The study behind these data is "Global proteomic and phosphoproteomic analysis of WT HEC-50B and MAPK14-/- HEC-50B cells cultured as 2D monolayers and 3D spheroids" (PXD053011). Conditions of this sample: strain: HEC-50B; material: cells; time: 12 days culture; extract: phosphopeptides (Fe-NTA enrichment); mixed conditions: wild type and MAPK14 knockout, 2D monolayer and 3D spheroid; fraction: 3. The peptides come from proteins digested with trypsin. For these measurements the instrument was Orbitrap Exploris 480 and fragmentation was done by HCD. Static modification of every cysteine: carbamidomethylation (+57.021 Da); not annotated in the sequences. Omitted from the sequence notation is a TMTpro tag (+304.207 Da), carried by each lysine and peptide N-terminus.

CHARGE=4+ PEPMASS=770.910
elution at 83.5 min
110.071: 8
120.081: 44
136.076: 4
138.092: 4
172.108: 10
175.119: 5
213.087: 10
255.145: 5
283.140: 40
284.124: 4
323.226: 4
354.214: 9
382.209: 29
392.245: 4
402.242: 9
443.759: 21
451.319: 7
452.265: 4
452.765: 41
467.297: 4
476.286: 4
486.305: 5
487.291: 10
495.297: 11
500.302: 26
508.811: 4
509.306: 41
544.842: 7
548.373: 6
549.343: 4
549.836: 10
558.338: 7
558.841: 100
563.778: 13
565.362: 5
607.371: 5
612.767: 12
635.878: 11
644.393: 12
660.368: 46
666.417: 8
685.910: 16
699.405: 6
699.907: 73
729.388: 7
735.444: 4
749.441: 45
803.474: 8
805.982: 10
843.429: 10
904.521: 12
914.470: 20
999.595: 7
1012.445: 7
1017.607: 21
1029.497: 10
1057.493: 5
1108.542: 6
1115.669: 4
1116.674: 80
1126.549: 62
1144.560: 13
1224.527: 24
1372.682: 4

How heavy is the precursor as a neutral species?
3079.611 Da, the result of (m/z minus 1.00728) times 4.

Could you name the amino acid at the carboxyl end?
Arginine (R)

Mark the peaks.
110.07 → H immonium
120.08 → F immonium
175.12 → y1
213.09 → internal-PD
283.14 → internal-PGQ
284.12 → internal-PDA
382.21 → internal-VPGQ
402.24 → b4^2
443.76 → b5-H2O^2
452.77 → b5^2
476.29 → y4
500.30 → b6-H2O^2
509.31 → b6^2
549.84 → b7-H2O^2
558.84 → b7^2
563.78 → y11-H3PO4^2
565.36 → b2
607.37 → b8^2
612.77 → y11^2
635.88 → b9^2
660.37 → y6
666.42 → b3
699.91 → b10^2
729.39 → y7-H3PO4
749.44 → b11^2
803.47 → b4
805.98 → b12^2
843.43 → y8-H3PO4
904.52 → b5
914.47 → y9-H3PO4
999.60 → b6-H2O
1012.45 → y9
1017.61 → b6
1029.50 → y10-H3PO4
1116.67 → b7
1126.55 → y11-H3PO4
1224.53 → y11
1372.68 → y13-H3PO4

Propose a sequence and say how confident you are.
LFTHTIVPGQVLFVPDANS[Phospho]PSSTLR 0.99

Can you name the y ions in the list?
y1, y4, y6, y9 and y11.